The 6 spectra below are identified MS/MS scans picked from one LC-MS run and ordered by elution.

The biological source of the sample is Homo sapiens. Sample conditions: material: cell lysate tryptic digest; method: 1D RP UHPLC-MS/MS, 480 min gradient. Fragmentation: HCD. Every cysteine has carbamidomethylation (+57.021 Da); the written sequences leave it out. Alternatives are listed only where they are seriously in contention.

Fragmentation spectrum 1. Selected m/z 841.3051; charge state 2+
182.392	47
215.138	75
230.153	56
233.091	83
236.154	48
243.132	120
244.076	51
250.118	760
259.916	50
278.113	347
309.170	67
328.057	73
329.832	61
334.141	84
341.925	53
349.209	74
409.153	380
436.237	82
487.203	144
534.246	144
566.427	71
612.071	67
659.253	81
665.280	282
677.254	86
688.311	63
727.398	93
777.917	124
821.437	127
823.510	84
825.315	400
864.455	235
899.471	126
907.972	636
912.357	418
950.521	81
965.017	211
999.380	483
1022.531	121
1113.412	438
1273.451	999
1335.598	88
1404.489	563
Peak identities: 250.118 = a2; 278.113 = b2; 409.153 = b3; 534.246 = y5; 665.280 = y6; 825.315 = y7; 999.380 = y9; 1113.412 = y10; 1273.451 = y11; 1404.489 = y12
Putative IDs: {"NYMCNSSCMGGMNR": "99%"}
Calculated monoisotopic mass: 1680.5935 Da

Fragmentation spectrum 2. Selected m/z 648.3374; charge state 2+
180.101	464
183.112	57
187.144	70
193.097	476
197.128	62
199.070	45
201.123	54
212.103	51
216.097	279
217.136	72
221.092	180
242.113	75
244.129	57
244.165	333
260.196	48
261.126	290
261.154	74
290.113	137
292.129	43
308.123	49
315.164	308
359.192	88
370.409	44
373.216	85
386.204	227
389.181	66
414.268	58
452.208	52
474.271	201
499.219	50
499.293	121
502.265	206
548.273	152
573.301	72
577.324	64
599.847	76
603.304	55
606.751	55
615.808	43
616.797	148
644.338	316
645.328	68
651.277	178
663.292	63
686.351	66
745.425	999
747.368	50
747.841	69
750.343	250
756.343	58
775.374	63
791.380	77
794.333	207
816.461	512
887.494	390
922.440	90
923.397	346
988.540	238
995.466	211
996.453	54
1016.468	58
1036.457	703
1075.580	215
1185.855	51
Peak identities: 193.097 = a2; 221.092 = b2; 244.129 = int(TAA); 244.165 = y2; 290.113 = b3-H2O; 292.129 = int(AYG); 308.123 = b3; 373.216 = y7++; 389.181 = int(PAYG); 414.268 = y4; 502.265 = int(PAYGL); 577.324 = y5; 745.425 = y7; 816.461 = y8; 887.494 = y9; 988.540 = y10; 1075.580 = y11
Putative IDs: {"GYSTAAPAYGLPK": "99%"}
Calculated monoisotopic mass: 1294.6558 Da

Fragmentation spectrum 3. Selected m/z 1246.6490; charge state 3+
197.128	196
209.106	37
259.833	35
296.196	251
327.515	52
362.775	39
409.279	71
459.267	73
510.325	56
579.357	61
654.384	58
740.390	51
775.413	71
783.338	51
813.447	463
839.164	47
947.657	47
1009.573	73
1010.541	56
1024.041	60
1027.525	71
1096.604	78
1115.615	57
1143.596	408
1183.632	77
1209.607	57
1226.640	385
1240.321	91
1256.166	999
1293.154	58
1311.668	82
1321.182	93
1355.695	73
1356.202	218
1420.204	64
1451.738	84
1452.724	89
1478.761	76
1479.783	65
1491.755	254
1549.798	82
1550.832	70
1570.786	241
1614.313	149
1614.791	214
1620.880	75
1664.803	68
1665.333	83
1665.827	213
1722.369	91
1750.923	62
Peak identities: 197.128 = b2; 296.196 = b3; 409.279 = b4; 459.267 = y5; 510.325 = b5; 654.384 = b7; 775.413 = y17++; 813.447 = y9; 1009.573 = y11; 1024.041 = y22++; 1027.525 = b11; 1096.604 = y12; 1143.596 = y25++; 1183.632 = y13; 1209.607 = b13-NH3; 1226.640 = b13; 1240.321 = parent-H2O+++; 1256.166 = y27++; 1311.668 = y28-NH3++; 1321.182 = b28++; 1355.695 = y29++; 1356.202 = y29++ iso1; 1451.738 = b15; 1478.761 = y16; 1491.755 = y32++; 1549.798 = y17; 1570.786 = y34++; 1614.313 = y35++; 1664.803 = y36++
Putative IDs: {"PVVLTSGTGSQAQPQPAANQALAAGTHSSPVPGSIGVAGR as its M+1 isotope": "90%"}
Calculated monoisotopic mass: 3735.9292 Da

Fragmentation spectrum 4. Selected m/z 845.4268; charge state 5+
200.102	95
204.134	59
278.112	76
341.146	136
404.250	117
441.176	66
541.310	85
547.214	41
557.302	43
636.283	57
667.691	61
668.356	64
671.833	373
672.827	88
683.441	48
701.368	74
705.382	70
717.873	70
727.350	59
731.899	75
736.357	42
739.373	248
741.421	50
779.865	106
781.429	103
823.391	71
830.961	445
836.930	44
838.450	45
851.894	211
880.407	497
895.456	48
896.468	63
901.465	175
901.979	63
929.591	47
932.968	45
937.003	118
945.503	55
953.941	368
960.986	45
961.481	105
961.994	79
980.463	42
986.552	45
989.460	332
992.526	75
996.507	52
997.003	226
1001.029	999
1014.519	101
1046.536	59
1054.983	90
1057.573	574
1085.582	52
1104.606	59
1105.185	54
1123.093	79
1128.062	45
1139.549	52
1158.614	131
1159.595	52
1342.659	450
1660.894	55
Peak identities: 200.102 = b2; 204.134 = y2; 341.146 = int(PDQ); 404.250 = y4; 541.310 = y5; 557.302 = b6; 667.691 = b19+++; 671.833 = y12++; 705.382 = b20+++; 727.350 = y13-H2O++; 731.899 = b14++; 736.357 = y13++; 741.421 = y7; 779.865 = y14++; 781.429 = b15++; 823.391 = y15++; 830.961 = b16++; 851.894 = y16++; 880.407 = y17++; 901.465 = y8; 937.003 = b18++; 953.941 = y18++; 980.463 = y19-H2O++; 989.460 = y19++; 992.526 = b19-NH3++; 1001.029 = b19++; 1054.983 = y20++; 1057.573 = b20++; 1085.582 = y10; 1123.093 = b21++; 1158.614 = b22++; 1342.659 = y12; 1660.894 = b16
Putative IDs: {"AQATGKPPQYIAVHVVPDQLMAFGGSSEPCALCSLHSIGK as its M+1 isotope": "90%"}
Calculated monoisotopic mass: 4221.0809 Da

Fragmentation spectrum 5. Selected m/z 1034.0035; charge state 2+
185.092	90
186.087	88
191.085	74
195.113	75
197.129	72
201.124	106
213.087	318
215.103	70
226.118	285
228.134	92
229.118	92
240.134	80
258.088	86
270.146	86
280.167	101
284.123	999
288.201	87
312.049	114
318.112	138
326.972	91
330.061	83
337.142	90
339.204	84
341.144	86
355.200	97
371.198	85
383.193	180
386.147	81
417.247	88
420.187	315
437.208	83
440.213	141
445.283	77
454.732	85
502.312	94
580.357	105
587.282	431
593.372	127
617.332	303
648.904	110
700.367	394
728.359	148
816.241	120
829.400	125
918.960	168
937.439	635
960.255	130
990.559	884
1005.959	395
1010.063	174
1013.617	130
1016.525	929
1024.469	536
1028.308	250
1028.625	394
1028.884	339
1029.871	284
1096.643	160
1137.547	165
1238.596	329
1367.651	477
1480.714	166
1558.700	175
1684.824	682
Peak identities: 185.092 = a2; 201.124 = int(IS); 213.087 = b2; 228.134 = int(AVG); 284.123 = b3; 355.200 = a4; 383.193 = b4; 417.247 = int(VGFL); 420.187 = y3; 440.213 = b5; 587.282 = b6; 700.367 = b7; 829.400 = b8; 918.960 = y17-H2O++; 937.439 = y8; 1024.469 = y9; 1137.547 = y10; 1238.596 = y11; 1367.651 = y12; 1480.714 = y13; 1684.824 = y15
Putative IDs: {"DPAVGFLETISPGYSIHTY": "99%"}
Calculated monoisotopic mass: 2065.9997 Da

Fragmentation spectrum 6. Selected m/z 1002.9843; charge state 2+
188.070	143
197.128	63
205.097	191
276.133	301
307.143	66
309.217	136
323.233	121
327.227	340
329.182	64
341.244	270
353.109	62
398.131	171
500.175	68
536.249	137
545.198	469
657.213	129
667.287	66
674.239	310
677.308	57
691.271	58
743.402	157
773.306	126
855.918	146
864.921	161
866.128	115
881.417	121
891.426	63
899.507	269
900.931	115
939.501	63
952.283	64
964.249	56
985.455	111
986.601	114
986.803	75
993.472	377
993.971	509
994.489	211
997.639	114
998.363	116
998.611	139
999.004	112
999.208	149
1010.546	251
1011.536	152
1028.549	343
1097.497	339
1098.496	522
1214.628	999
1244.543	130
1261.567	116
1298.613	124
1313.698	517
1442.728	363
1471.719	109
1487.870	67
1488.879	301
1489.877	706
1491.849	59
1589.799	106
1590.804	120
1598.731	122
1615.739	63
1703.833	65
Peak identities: 205.097 = y1; 276.133 = y2; 329.182 = int(SGLA); 398.131 = b4-NH3; 545.198 = b5-NH3; 674.239 = b6-NH3; 691.271 = b6; 743.402 = y7; 773.306 = b7-NH3; 855.918 = b15-H2O++; 864.921 = b15++; 891.426 = b16-H2O++; 899.507 = y8; 900.931 = y15-H2O++; 993.472 = parent-H2O++; 993.971 = parent-NH3++; 1010.546 = y9-H2O; 1011.536 = y9-NH3; 1028.549 = y9; 1214.628 = y10; 1244.543 = b10-NH3; 1261.567 = b10; 1313.698 = y11; 1442.728 = y12; 1471.719 = b12; 1589.799 = y13; 1590.804 = y13 iso1; 1598.731 = b14-NH3; 1615.739 = b14; 1703.833 = y14
Putative IDs: {"QGDNFEVWERPLSGLAW as its M+1 isotope": "90%"}
Calculated monoisotopic mass: 2002.9537 Da